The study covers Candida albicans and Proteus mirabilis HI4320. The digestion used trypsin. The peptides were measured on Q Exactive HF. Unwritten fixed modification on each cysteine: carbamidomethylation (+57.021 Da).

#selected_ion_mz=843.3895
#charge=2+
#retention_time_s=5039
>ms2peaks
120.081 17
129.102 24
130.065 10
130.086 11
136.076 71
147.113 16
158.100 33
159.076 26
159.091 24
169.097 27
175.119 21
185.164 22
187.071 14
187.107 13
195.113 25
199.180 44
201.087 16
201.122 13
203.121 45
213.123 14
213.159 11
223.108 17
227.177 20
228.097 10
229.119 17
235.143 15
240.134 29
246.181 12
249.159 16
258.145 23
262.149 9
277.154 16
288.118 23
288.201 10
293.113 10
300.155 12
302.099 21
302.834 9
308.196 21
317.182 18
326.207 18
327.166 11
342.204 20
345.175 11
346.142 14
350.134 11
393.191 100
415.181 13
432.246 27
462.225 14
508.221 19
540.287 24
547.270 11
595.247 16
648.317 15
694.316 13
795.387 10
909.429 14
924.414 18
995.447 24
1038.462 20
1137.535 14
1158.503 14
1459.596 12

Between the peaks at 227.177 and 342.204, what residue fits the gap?
Measured gap 115.027 versus residue mass 115.027: a match to aspartate (D).

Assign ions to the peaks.
175.119: y1 +R
262.149: y2 +S
393.191: y3 +M
508.221: y4 +N[Deamidated]
595.247: y5 +S
694.316: y6 +V
924.414: y8 +TE
995.447: y9 +A
1158.503: y10 +Y
1459.596: y13 +DAD
227.177: b2 +IL
342.204: b3 +D
199.180: a2
300.155: internal-LDA
302.099: internal-DAD
350.134: internal-ADY
415.181: internal-LDAD
136.076: immonium Y

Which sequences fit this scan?
ILDADYATEVSN[Deamidated]MSR (prob. 99%)